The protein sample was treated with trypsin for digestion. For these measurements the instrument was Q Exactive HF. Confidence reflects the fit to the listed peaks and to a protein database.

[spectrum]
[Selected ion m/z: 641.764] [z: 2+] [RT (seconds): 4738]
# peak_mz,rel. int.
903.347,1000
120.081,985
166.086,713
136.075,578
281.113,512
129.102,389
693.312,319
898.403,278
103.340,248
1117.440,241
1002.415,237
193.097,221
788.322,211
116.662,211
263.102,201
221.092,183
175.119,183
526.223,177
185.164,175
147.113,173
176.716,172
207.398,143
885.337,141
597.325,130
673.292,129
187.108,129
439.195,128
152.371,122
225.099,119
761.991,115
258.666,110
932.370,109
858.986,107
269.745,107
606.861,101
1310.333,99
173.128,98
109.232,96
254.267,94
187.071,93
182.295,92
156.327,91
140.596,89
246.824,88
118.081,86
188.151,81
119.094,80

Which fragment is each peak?
166.086 → y1
281.113 → y2
225.099 → b2
439.195 → b4
526.223 → b5
673.292 → b6
788.322 → b7
903.347 → b8
1002.415 → b9
1117.440 → b10
263.102 → y2-H2O
885.337 → b8-H2O
187.108 → internal SV
120.081 → imm. F

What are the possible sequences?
{"HSVDSFDDVDF": 0.99}

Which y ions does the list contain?
y1 and y2.

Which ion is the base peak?
The peak at m/z 903.347 is b8: the first 8 residues (HSVDSFDD), charge 1+.

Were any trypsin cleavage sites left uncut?
Zero.

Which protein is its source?
Uncharacterized protein (AWC38_SpisGene4534, A0A2B4SQ90), residues 122 to 132 (shared; other genes: 2).